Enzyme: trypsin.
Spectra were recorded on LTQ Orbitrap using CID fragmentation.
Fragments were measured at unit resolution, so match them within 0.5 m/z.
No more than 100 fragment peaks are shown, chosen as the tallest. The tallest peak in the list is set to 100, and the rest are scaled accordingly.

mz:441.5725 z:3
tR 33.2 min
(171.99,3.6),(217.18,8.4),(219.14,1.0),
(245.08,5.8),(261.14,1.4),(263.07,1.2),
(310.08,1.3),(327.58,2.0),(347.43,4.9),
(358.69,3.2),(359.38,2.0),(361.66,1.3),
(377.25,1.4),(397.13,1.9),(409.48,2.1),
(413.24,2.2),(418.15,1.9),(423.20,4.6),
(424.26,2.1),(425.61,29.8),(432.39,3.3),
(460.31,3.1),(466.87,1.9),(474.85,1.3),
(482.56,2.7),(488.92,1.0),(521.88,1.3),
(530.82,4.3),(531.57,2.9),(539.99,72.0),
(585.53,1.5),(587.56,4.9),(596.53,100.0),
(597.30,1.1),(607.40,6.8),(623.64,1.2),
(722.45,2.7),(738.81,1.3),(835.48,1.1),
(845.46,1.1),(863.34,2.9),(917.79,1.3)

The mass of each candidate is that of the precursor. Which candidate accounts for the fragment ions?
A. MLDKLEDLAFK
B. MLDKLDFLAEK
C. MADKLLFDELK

B
Matched b and y ions stand at 10 for A, 15 for B and 1 for C.

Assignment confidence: high, 99%
Peak identities: 347.43 is y3; 460.31 is y4; 607.40 is y5; 722.45 is y6; 482.56 is y8²⁺; 539.99 is y9²⁺; 596.53 is y10²⁺; 245.08 is b2; 358.69 is b6²⁺; 863.34 is b7; 432.39 is b7²⁺; 409.48 is y7-H2O²⁺; 530.82 is y9-H2O²⁺; 587.56 is y10-H2O²⁺; 217.18 is a2